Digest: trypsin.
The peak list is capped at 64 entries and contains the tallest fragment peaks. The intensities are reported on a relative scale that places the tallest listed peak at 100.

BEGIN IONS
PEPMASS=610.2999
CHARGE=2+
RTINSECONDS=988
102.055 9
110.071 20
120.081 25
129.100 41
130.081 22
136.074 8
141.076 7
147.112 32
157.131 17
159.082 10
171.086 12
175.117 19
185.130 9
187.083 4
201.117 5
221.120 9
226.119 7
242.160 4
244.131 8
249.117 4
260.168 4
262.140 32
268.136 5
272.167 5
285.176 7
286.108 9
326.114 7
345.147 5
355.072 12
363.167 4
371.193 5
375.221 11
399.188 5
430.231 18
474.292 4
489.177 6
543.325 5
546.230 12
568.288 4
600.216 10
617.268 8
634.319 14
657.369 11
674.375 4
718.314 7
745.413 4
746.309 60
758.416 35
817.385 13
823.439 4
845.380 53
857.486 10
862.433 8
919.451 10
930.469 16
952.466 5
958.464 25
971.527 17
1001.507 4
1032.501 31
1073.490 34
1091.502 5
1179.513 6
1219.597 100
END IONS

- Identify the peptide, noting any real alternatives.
  [Gln->pyro-Glu]-QRYDAEVLDK (prob. 0.99)

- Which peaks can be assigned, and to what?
  102.055 → immonium E
136.074 → immonium Y
147.112 → y1
244.131 → y2-H2O
262.140 → y2
375.221 → y3
474.292 → y4
546.230 → b4
617.268 → b5
674.375 → y6
718.314 → a6
746.309 → b6
817.385 → a7
845.380 → b7
930.469 → a8
952.466 → y8
958.464 → b8
1073.490 → b9
1219.597 → prec
Probably mixed in: FTNVTNGITPR, charge 2, m/z 610.33; its peaks: y1 175.117, b3 363.167, y5 543.325, y6 657.369, y7 758.416, y8 857.486, y9 971.527